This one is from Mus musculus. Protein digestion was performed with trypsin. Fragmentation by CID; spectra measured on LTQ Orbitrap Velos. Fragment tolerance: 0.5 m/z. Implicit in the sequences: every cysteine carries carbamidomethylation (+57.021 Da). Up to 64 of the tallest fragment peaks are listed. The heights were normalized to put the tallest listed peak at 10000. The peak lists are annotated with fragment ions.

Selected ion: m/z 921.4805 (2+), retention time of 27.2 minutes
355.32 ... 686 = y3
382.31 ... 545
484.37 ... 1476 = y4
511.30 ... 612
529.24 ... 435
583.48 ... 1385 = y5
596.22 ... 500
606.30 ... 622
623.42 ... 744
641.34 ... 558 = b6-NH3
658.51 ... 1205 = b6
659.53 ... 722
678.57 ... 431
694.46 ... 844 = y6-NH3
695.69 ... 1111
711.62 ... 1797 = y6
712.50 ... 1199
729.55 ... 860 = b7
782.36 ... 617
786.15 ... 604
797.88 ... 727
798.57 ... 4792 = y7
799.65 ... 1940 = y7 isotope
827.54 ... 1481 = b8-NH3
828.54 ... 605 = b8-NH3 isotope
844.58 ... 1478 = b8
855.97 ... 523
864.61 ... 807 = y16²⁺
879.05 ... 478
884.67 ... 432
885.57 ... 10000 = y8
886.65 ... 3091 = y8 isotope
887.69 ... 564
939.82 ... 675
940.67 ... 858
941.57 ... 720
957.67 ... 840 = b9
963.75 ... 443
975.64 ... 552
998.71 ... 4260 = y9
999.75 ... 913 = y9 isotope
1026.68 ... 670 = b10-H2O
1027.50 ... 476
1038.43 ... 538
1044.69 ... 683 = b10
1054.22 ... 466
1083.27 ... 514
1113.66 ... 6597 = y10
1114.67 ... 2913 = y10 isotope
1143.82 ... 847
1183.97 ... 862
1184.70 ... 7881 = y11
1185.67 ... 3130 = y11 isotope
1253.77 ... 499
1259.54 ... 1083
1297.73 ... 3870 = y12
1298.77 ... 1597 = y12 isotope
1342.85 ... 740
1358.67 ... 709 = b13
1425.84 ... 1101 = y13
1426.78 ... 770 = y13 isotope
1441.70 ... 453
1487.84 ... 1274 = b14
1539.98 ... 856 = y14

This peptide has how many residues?
The peptide has 17 residues.

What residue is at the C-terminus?
Residue: lysine (K).

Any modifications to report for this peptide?
Yes, list a heavy SILAC label on K17.

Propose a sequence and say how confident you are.
1. NTSNQLADLSSQVESIK[+8.0142] | high, 99%